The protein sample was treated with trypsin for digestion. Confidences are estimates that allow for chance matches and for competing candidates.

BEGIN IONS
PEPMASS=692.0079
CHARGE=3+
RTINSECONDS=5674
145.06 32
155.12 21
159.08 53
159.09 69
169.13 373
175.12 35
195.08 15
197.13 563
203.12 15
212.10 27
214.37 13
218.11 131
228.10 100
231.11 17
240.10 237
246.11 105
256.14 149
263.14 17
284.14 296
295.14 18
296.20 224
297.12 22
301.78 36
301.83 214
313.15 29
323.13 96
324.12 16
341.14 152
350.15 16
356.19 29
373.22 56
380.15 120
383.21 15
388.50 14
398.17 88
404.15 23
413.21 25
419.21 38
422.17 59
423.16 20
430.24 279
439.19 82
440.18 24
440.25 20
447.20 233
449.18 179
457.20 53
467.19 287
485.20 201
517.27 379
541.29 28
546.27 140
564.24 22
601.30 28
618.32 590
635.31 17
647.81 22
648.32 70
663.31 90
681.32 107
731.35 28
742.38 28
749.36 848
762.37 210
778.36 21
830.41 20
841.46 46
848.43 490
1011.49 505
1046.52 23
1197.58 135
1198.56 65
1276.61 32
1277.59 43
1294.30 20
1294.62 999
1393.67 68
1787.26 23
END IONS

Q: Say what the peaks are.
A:
175.12	y1
373.22	y3
430.24	y4
517.27	y5
618.32	y6
749.36	y7
848.43	y8
1011.49	y9
1197.58	y10
1294.62	y11
647.81	y11 2+
1393.67	y12
240.10	b2
341.14	b3
398.17	b4
485.20	b5
681.32	b7
356.19	y3-NH3
413.21	y4-NH3
601.30	y6-NH3
731.35	y7-H2O
830.41	y8-H2O
1276.61	y11-H2O
1277.59	y11-NH3
323.13	b3-H2O
324.12	b3-NH3
380.15	b4-H2O
467.19	b5-H2O
564.24	b6-H2O
663.31	b7-H2O
762.37	b8-H2O
212.10	a2
313.15	a3
457.20	a5
145.06	int. GS
159.08	int. TG
169.13	int. PV-CO
197.13	int. PV
203.12	int. VM-CO
228.10	int. TGS-H2O
231.11	int. VM
246.11	int. TGS
263.14	int. YV
296.20	int. PVV
350.15	int. WY
383.21	int. VPW
447.20	int. PWY
546.27	int. VPWY
778.36	int. PWYVMT
159.09	immonium W

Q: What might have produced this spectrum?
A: (-17.03)-QQTGSPVVPWYVMTSGPTR, 99%